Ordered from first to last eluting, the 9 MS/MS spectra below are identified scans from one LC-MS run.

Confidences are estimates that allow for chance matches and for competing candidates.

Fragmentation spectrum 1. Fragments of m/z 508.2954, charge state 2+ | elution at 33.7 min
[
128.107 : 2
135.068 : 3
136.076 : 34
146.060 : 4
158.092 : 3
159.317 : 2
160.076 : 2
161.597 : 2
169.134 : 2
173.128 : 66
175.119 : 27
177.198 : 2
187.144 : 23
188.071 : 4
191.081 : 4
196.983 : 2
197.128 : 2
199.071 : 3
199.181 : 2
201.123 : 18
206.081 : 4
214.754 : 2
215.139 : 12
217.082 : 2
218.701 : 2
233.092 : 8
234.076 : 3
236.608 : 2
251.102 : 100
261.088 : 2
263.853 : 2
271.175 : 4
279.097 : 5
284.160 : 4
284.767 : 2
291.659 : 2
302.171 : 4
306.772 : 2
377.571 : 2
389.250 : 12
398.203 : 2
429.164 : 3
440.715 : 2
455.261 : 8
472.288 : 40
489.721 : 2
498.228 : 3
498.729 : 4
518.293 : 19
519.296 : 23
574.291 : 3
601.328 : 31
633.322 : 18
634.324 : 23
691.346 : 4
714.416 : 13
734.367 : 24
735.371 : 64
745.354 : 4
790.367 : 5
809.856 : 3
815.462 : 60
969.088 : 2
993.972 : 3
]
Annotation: [(158.092, "y1-NH3"), (173.128, "a2"), (175.119, "y1"), (201.123, "b2"), (284.160, "b3-H2O"), (302.171, "b3"), (455.261, "y4-NH3"), (472.288, "y4"), (601.328, "y5"), (714.416, "y6"), (815.462, "y7")]
Candidates, best first:
- TVTIEPVTR | 99%
Modifications: none
Calculated monoisotopic mass: 1014.5710 Da
Precursor mass error: +5.2 ppm
Intensity explained: 37%
Cleavages seen: 5 of 8
Measured neutral mass: 1014.576 Da
Probably co-isolated: DYTDETLR (2+, m/z 506.73): b2 279.097, y3 389.250, y4 518.293, y5 633.322, y6 734.367

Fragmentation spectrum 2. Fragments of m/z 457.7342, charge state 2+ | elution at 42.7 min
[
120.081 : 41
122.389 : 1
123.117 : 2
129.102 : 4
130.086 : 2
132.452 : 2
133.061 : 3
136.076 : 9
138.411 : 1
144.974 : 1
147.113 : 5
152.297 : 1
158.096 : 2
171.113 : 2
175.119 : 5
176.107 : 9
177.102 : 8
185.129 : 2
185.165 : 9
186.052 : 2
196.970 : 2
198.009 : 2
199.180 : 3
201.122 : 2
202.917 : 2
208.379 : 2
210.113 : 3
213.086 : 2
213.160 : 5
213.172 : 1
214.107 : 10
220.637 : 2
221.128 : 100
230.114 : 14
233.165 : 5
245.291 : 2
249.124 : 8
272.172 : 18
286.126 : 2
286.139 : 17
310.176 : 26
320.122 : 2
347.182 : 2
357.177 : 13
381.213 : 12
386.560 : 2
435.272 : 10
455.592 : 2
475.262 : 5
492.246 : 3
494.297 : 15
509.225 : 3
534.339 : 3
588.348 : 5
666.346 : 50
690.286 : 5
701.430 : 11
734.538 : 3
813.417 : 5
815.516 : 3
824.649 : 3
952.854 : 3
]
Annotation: [(120.081, "Imm-F"), (129.102, "y1-H2O"), (130.086, "y1-NH3"), (136.076, "Imm-Y"), (147.113, "y1"), (185.129, "int(LA)"), (221.128, "a2"), (249.124, "b2"), (286.139, "int(GDL)"), (310.176, "y2"), (320.122, "int(FGD)"), (357.177, "int(GDLA)"), (381.213, "y3"), (494.297, "y4"), (666.346, "y6"), (813.417, "y7")]
Candidates, best first:
- TFGDLAYK | 99%
Modifications: none
Calculated monoisotopic mass: 913.4545 Da
Precursor mass error: -0.7 ppm
Intensity explained: 62%
Cleavages seen: 6 of 7
Measured neutral mass: 913.454 Da

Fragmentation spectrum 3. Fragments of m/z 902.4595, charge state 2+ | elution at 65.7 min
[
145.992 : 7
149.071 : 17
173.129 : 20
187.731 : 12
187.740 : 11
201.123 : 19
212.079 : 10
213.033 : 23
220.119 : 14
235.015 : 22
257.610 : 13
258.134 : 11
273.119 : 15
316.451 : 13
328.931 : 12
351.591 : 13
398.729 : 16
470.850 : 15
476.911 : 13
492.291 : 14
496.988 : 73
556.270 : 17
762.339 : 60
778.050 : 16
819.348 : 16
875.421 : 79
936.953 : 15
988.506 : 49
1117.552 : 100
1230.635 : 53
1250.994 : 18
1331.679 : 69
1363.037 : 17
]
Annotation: [(173.129, "a2"), (201.123, "b2"), (273.119, "int(SGQ)"), (556.270, "b6-H2O"), (762.339, "y7"), (875.421, "y8"), (988.506, "y9"), (1117.552, "y10"), (1230.635, "y11"), (1331.679, "y12")]
Candidates, best first:
- SLSGQTIEILNTDAEGR | 90%
Modifications: none
Calculated monoisotopic mass: 1802.9010 Da
Precursor mass error: +1.9 ppm
Intensity explained: 55%
Cleavages seen: 7 of 16
Measured neutral mass: 1802.904 Da

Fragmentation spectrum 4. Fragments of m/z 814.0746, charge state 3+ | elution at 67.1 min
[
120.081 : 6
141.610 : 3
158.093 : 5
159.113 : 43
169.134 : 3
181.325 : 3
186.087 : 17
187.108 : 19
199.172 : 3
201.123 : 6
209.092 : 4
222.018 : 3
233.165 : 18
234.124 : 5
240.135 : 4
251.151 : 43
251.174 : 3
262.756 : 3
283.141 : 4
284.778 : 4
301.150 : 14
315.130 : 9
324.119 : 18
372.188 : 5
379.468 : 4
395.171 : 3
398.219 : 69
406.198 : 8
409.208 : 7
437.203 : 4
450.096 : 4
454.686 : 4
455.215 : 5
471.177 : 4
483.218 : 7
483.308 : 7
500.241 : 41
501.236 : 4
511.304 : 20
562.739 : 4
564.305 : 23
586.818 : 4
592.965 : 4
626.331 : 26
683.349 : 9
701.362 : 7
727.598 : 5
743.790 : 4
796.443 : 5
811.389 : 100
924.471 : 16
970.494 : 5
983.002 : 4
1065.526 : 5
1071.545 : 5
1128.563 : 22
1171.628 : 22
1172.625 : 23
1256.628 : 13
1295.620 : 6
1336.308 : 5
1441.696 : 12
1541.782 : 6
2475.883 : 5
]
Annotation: [(120.081, "Imm-F"), (158.093, "y1-NH3"), (159.113, "a2"), (186.087, "int(NA)"), (187.108, "b2"), (201.123, "int(VT)"), (283.141, "b3-H2O"), (301.150, "b3"), (315.130, "int(NAE)"), (372.188, "b4"), (406.198, "y7++"), (483.218, "b5-H2O"), (500.241, "y4"), (501.236, "b5"), (811.389, "y7"), (924.471, "y8"), (970.494, "y19++"), (1071.545, "y9"), (1128.563, "y10"), (1256.628, "y11"), (1295.620, "b14-NH3"), (1441.696, "y13")]
Candidates, best first:
- SVNAEAAGVTVNAQGFIPVDGHMR | 90%
Modifications: none
Calculated monoisotopic mass: 2439.1965 Da
Precursor mass error: +2.2 ppm
Intensity explained: 47%
Cleavages seen: 11 of 23
Measured neutral mass: 2439.202 Da

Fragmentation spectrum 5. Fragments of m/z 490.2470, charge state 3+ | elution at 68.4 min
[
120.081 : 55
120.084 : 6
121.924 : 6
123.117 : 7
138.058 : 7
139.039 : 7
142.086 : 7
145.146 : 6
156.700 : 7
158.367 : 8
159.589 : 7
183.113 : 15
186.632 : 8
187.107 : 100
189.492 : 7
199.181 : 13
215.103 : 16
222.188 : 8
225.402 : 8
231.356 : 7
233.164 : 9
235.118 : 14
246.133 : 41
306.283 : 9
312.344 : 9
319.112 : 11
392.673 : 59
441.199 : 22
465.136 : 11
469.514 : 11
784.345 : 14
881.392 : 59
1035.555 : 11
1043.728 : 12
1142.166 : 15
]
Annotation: [(120.081, "Imm-F"), (187.107, "a2"), (215.103, "b2"), (235.118, "int(PH)"), (392.673, "y6++"), (441.199, "y7++"), (784.345, "y6"), (881.392, "y7")]
Candidates, best first:
- DVLLFPHMRPED | 90%
Modifications: none
Calculated monoisotopic mass: 1467.7180 Da
Precursor mass error: +0.8 ppm
Intensity explained: 55%
Cleavages seen: 3 of 11
Measured neutral mass: 1467.719 Da

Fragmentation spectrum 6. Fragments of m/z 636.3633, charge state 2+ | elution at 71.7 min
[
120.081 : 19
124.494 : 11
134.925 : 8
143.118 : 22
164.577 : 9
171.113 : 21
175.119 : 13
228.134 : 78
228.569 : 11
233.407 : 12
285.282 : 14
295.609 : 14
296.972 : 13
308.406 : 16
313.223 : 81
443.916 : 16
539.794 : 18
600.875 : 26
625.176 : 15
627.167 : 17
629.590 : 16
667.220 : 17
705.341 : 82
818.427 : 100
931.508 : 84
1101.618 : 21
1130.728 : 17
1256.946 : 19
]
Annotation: [(143.118, "a2"), (171.113, "b2"), (228.134, "b3"), (705.341, "y6"), (818.427, "y7"), (931.508, "y8"), (1101.618, "y10")]
Candidates, best first:
- GLGLILSNDELK | 90%
Modifications: none
Calculated monoisotopic mass: 1270.7133 Da
Precursor mass error: -1.0 ppm
Intensity explained: 52%
Cleavages seen: 5 of 11
Measured neutral mass: 1270.712 Da

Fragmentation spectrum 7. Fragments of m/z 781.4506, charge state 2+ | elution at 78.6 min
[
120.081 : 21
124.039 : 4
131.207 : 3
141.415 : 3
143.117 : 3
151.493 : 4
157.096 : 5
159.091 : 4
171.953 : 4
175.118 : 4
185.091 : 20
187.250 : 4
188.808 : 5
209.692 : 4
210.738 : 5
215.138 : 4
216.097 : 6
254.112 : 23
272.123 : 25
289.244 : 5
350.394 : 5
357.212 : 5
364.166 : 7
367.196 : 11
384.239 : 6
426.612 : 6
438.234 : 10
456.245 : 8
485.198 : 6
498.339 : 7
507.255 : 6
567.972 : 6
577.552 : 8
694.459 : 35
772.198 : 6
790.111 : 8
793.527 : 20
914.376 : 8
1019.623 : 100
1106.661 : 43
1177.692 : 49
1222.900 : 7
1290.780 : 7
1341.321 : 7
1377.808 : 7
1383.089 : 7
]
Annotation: [(157.096, "a2"), (175.118, "y1"), (185.091, "b2"), (254.112, "b3-H2O"), (272.123, "b3"), (367.196, "b4-H2O"), (438.234, "b5-H2O"), (456.245, "b5"), (498.339, "y4"), (694.459, "y6"), (793.527, "y7"), (1019.623, "y9"), (1106.661, "y10"), (1177.692, "y11"), (1290.780, "y12"), (1377.808, "y13")]
Candidates, best first:
- SPSLASPEVPVLPLR | 99%
Modifications: none
Calculated monoisotopic mass: 1560.8875 Da
Precursor mass error: -0.6 ppm
Intensity explained: 68%
Cleavages seen: 9 of 14
Measured neutral mass: 1560.887 Da

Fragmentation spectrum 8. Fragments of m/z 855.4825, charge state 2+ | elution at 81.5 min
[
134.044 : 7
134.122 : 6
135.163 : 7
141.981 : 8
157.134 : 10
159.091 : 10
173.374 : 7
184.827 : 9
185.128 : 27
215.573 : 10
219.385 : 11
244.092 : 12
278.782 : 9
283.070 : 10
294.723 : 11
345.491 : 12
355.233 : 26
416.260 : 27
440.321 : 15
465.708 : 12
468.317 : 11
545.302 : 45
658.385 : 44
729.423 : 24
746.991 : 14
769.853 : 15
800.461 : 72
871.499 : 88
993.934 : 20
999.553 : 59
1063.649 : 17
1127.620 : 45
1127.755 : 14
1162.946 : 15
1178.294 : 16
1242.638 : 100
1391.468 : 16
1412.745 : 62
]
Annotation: [(157.134, "a2"), (185.128, "b2"), (244.092, "int(DQ)"), (355.233, "b4"), (416.260, "y3"), (440.321, "a5"), (468.317, "b5"), (545.302, "y4"), (658.385, "y5"), (729.423, "y6"), (800.461, "y7"), (871.499, "y8"), (999.553, "y9"), (1127.620, "y10"), (1242.638, "y11"), (1412.745, "y13")]
Candidates, best first:
- ALIGLDQQAAALEQLR | 99%
Modifications: none
Calculated monoisotopic mass: 1708.9472 Da
Precursor mass error: +1.9 ppm
Intensity explained: 72%
Cleavages seen: 12 of 15
Measured neutral mass: 1708.950 Da

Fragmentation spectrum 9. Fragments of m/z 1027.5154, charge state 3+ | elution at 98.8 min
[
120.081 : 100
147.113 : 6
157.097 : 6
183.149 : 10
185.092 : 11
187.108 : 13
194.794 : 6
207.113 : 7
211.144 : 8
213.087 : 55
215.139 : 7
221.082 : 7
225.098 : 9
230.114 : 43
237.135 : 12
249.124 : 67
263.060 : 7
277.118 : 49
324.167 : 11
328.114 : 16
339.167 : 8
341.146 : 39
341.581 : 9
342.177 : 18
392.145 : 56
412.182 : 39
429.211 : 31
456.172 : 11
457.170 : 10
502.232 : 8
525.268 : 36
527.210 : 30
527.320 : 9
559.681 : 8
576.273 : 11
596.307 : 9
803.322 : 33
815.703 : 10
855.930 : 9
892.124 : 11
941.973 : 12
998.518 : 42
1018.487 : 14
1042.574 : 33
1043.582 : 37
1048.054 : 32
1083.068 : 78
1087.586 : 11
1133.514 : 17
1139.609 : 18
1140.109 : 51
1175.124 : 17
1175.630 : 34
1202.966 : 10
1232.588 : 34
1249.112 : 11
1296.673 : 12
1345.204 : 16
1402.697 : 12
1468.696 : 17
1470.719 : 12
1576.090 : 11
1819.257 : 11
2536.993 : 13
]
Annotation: [(120.081, "Imm-F"), (185.092, "int(DP-CO)"), (187.108, "y2-H2O"), (213.087, "int(DP)"), (215.139, "int(LT)"), (225.098, "int(SH)"), (237.135, "int(HV)"), (249.124, "a2"), (277.118, "b2"), (324.167, "y3-H2O"), (328.114, "int(DPD)"), (341.146, "int(PDQ)"), (342.177, "y3"), (392.145, "b3"), (412.182, "int(PDQA)"), (429.211, "y4"), (456.172, "int(DPDQ)"), (525.268, "int(PDQAI)"), (576.273, "y5"), (596.307, "int(PDQAIA)"), (803.322, "b7"), (1018.487, "y9"), (1083.068, "y21++"), (1133.514, "y10"), (1139.609, "y22++"), (1175.124, "y23++"), (1175.630, "y23++ isotope"), (1232.588, "y11"), (1296.673, "y25++"), (1345.204, "y26++"), (1402.697, "y27++"), (1468.696, "y13")]
Candidates, best first:
- FEDPDQAIAVLTAAGLHVVDAEELFSHVS | 90%
Modifications: none
Calculated monoisotopic mass: 3079.5138 Da
Precursor mass error: +3.4 ppm
Intensity explained: 64%
Cleavages seen: 13 of 28
Measured neutral mass: 3079.524 Da

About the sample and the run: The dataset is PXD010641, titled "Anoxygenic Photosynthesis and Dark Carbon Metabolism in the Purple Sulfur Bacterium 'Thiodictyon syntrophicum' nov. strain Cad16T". Derived from Candidatus Thiodictyon syntrophicum str. Cad16. Sample details: strain: Cad16T; genome: GCA_002813775.1; material: cells from in situ dialysis bag culture; medium: autotrophic Pfennig's medium II; setting: Lake Cadagno chemocline, in situ. Digested with trypsin. Spectra were recorded on Q Exactive using HCD fragmentation.